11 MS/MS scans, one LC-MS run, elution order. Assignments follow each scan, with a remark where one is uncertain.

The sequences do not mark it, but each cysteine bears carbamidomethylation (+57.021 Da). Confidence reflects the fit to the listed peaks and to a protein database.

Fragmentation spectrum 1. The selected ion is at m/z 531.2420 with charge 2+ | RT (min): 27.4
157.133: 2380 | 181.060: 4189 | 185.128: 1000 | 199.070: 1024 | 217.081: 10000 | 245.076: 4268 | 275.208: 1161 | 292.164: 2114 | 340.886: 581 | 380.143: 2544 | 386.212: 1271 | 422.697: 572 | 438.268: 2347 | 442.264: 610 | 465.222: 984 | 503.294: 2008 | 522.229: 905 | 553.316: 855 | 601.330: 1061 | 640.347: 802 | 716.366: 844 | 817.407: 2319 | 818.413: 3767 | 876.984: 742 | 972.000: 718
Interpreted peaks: 217.081 (a2), 245.076 (b2), 275.208 (y2), 292.164 (internal YK), 380.143 (internal TDY), 438.268 (y3), 465.222 (y7-NH3++), 522.229 (prec-H2O++), 601.330 (y4), 716.366 (y5), 817.407 (y6)
Proposed sequence: DETDYYKK
ID confidence: 99%

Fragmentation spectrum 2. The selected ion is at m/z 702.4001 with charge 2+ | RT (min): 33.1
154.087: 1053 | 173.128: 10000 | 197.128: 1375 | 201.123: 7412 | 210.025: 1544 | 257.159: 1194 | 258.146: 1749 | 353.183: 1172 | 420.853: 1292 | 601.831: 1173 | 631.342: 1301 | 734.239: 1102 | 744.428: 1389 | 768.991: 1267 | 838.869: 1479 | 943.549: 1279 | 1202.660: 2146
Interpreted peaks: 173.128 (a2), 201.123 (b2), 257.159 (y2-H2O), 258.146 (y2-NH3), 601.831 (y11++), 631.342 (y5), 744.428 (y6), 943.549 (y8), 1202.660 (y11)
Proposed sequence: TVTSAAKINELQK via the M+1 peak
ID confidence: 90%

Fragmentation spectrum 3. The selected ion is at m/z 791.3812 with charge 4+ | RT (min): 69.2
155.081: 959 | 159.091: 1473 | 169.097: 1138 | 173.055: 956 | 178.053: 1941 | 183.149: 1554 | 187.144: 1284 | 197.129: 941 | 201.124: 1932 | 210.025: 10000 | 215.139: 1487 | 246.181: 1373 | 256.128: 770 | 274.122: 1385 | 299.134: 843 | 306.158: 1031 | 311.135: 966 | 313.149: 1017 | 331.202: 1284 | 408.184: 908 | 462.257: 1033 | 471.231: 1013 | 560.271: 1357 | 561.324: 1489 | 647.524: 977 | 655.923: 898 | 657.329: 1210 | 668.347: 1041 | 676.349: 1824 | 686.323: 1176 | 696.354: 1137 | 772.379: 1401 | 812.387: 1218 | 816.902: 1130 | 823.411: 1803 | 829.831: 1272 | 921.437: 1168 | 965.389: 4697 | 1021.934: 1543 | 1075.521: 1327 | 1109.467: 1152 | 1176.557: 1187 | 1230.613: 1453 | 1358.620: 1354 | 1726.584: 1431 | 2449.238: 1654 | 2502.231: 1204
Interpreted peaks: 173.055 (b2), 246.181 (y2), 462.257 (y4), 560.271 (y10++), 561.324 (y5), 676.349 (y6), 921.437 (y8), 1176.557 (y11)
Proposed sequence: GDSPASSTPIYISHKTDVEGPTNMDVTDVK via the M+1 peak
ID confidence: 90%

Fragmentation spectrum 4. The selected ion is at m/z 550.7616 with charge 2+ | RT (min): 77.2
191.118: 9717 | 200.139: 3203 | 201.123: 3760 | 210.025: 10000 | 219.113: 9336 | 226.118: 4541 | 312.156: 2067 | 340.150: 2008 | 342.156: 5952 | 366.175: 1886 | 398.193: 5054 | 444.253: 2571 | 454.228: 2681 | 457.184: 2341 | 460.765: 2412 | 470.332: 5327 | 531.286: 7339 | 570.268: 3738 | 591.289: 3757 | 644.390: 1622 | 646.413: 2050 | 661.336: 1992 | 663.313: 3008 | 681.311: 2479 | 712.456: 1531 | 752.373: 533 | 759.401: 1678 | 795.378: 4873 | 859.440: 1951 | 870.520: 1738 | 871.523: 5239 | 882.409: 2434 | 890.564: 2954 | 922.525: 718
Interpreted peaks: 191.118 (a2), 219.113 (b2), 342.156 (y2), 366.175 (internal LDH), 398.193 (y6++), 454.228 (internal PQLD), 457.184 (y3), 570.268 (y4), 591.289 (internal PQLDH), 795.378 (y6), 882.409 (y7)
Proposed sequence: FASPQLDHW
ID confidence: 99%

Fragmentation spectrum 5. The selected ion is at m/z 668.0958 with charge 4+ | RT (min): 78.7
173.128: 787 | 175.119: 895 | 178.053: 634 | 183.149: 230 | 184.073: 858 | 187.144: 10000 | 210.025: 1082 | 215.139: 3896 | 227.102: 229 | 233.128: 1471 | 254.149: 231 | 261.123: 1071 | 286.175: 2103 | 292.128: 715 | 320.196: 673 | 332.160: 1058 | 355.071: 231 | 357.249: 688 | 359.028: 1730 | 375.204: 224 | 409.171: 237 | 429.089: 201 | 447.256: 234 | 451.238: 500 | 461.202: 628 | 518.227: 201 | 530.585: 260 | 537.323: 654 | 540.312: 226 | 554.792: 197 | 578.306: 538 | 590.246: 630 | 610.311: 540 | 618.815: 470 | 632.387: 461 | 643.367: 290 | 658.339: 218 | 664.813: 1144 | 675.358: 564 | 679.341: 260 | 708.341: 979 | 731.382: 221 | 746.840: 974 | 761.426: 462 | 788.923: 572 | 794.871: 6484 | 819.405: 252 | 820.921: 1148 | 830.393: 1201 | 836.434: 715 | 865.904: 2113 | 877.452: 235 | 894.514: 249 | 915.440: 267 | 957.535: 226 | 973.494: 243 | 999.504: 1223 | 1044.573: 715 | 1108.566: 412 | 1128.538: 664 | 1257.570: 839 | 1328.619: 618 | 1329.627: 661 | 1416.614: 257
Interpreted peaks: 175.119 (y1), 187.144 (a2), 215.139 (b2), 554.792 (y9++), 610.311 (y10-NH3++), 618.815 (y10++), 632.387 (y5), 643.367 (y11-CH4SO++), 658.339 (b6), 675.358 (y11++), 761.426 (y6), 788.923 (y13-CH4SO++), 820.921 (y13++), 877.452 (y14++), 915.440 (b8), 1044.573 (y9-CH4SO), 1108.566 (y9)
Proposed sequence: TIVSQEEQIYQLQSM[Oxidation]LESNKKR via the M+1 peak
ID confidence: 90%

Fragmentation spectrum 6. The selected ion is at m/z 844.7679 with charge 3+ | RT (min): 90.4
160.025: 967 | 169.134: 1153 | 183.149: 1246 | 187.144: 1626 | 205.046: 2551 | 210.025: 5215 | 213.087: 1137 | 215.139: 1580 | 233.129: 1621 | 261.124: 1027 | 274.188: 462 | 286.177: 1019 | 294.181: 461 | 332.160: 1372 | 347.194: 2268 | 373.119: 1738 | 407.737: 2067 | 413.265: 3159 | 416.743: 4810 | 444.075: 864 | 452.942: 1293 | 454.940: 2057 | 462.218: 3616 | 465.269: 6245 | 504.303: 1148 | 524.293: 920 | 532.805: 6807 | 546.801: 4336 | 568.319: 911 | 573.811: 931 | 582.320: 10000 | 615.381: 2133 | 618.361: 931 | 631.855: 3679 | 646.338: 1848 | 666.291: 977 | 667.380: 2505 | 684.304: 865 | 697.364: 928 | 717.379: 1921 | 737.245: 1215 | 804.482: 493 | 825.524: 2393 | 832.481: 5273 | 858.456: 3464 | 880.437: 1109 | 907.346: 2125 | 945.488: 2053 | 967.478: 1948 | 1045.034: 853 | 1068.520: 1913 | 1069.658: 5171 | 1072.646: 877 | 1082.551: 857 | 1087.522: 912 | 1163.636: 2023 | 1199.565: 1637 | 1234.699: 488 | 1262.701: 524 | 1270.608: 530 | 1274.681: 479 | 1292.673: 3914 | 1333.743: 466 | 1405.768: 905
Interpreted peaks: 187.144 (internal LT-CO), 215.139 (internal LT), 233.129 (internal PY-CO), 261.124 (internal PY), 332.160 (internal PYA), 347.194 (y3), 407.737 (b7-H2O++), 416.743 (b7++), 462.218 (y4), 465.269 (b8++), 504.303 (b4), 546.801 (b9++), 573.811 (b10-NH3++), 582.320 (b10++), 631.855 (b11++), 646.338 (y6), 667.380 (b12++), 717.379 (y7), 804.482 (a7), 832.481 (b7), 880.437 (y8), 967.478 (y9), 1068.520 (y10), 1163.636 (b10), 1199.565 (y11), 1234.699 (a11), 1262.701 (b11), 1270.608 (y12), 1333.743 (b12)
Proposed sequence: RLPHLTNPYAVAMTSYALAN[Deamidated]AEK
ID confidence: 98%

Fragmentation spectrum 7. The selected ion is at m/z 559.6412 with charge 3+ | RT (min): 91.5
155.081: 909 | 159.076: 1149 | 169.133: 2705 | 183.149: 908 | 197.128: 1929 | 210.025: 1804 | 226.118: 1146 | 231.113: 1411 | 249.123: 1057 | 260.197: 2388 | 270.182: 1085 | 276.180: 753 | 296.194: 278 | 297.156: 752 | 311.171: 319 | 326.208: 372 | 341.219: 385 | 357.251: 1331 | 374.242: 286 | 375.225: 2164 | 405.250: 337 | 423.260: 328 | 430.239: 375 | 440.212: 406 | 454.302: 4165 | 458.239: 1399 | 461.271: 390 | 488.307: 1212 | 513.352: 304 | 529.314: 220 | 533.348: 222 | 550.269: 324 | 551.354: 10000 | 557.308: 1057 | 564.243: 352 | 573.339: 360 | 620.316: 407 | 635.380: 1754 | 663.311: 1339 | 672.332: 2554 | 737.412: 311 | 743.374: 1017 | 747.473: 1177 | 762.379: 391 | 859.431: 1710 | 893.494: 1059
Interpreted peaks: 155.081 (internal PG), 159.076 (a2), 169.133 (internal PV-CO), 197.128 (internal PV), 260.197 (y2), 276.180 (y5++), 311.171 (internal PGVG), 357.251 (y3), 374.242 (y7++), 405.250 (internal PPPI), 440.212 (b5), 454.302 (y4), 458.239 (internal PGVGF), 551.354 (y5), 557.308 (internal PGVGFV), 743.374 (b8), 747.473 (y7)
Proposed sequence: GEPGVGFVDAPVPPPIK via the M+1 peak
ID confidence: 90%

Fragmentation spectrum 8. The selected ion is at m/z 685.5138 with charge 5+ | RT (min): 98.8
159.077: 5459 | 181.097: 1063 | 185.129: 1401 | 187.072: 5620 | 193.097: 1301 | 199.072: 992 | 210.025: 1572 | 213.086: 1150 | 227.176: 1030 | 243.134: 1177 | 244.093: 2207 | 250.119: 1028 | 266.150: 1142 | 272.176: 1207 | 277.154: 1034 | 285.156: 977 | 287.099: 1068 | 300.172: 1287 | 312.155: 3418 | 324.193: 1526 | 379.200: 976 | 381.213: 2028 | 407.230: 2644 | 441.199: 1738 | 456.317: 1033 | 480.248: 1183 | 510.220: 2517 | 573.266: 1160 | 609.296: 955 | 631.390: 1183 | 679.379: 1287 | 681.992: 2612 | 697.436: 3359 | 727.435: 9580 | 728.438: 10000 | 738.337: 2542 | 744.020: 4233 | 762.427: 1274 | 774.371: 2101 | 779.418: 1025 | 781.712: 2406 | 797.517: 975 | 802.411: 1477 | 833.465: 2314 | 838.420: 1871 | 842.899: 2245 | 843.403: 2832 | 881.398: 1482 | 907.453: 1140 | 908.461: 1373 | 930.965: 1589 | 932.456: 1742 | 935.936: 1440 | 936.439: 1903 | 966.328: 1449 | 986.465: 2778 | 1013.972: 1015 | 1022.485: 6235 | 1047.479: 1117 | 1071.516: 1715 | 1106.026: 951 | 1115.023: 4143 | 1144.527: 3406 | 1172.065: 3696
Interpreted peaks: 159.077 (a2), 181.097 (y3-H2O++), 187.072 (b2), 244.093 (b3), 379.200 (y3), 480.248 (y4), 609.296 (y5), 774.371 (y12++), 842.899 (y13++), 843.403 (y13++ iso1), 935.936 (y14++), 936.439 (y14++ iso1), 986.465 (y15++), 1106.026 (y17-H2O++), 1115.023 (y17++)
Proposed sequence: DAGESGYDN[Deamidated]GIIWATWHSRWYSMKETTMK via the M+2 peak
ID confidence: 60%
Alternative assignments: DAGESGYDNGIIWATWHSRWYSMKETTMK via the M+3 peak [30%]
Either deamidation, or the instrument picked a heavier isotope.

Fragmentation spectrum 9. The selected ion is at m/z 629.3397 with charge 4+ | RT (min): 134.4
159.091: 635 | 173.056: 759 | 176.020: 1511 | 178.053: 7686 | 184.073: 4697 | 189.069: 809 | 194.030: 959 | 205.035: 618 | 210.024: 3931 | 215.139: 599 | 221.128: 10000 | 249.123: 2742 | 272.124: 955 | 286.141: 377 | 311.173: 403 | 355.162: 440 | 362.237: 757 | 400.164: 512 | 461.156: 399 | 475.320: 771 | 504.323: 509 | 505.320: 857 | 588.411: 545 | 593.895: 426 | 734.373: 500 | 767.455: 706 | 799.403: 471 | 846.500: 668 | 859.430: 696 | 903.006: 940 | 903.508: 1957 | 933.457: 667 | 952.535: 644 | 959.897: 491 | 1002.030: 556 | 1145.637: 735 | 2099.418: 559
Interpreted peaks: 221.128 (a2), 249.123 (b2), 272.124 (internal VDG), 362.237 (y3), 475.320 (y4), 588.411 (y5), 767.455 (y13++), 846.500 (y7), 903.006 (y16++), 903.508 (y16++ iso1), 952.535 (y17++), 1145.637 (y10)
Proposed sequence: TFMGATVDGVFLKDLAEELLKSK via the M+2 peak
ID confidence: 90%

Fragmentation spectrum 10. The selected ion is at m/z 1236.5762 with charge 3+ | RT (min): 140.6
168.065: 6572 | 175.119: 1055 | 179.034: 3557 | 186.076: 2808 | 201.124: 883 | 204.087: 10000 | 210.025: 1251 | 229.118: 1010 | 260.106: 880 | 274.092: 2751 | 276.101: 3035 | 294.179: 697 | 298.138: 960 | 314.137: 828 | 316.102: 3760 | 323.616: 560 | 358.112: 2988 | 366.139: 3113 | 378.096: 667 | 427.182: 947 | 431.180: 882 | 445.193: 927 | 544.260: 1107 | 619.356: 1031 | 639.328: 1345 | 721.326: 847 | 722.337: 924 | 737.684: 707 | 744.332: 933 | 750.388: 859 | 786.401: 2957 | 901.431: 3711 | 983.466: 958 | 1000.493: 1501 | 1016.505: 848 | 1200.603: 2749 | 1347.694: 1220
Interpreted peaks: 175.119 (y1), 445.193 (internal DDLT), 639.328 (y5), 786.401 (y6), 901.431 (y7), 983.466 (b17++), 1000.493 (y8), 1200.603 (y10), 1347.694 (y11)
Proposed sequence: MKQTVEAM[Oxidation]QTILDDLTMDDYFSIVDFNHNVR via the M+2 peak
ID confidence: 20%
Alternative assignments: M[Oxidation]KQTVEAMQTILDDLTMDDYFSIVDFNHNVR via the M+2 peak [20%]; MKQTVEAMQTILDDLTM[Oxidation]DDYFSIVDFNHNVR via the M+2 peak [20%]; M[Oxidation]KQTVEAMQ[Deamidated]TILDDLTMDDYFSIVDFNHNVR via the M+1 peak [10%]

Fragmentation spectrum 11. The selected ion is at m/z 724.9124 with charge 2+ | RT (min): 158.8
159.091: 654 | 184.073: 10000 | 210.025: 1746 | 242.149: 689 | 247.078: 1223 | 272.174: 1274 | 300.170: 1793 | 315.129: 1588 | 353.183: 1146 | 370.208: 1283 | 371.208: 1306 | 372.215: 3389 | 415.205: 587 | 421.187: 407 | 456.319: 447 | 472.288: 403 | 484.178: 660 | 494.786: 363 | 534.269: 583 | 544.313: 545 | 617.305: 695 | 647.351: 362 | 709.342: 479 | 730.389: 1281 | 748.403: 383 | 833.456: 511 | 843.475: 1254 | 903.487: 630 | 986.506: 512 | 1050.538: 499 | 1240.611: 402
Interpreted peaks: 159.091 (immonium W), 272.174 (a2), 300.170 (b2), 370.208 (internal IQQ), 371.208 (b3), 421.187 (internal WAY), 534.269 (b4), 647.351 (b5), 730.389 (b6-H2O), 748.403 (b6), 843.475 (b7-H2O)
Proposed sequence: LWAYLTIQQLLS
ID confidence: 85%

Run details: The sample originates from Salmo salar. Digested with trypsin. MS used: Q Exactive.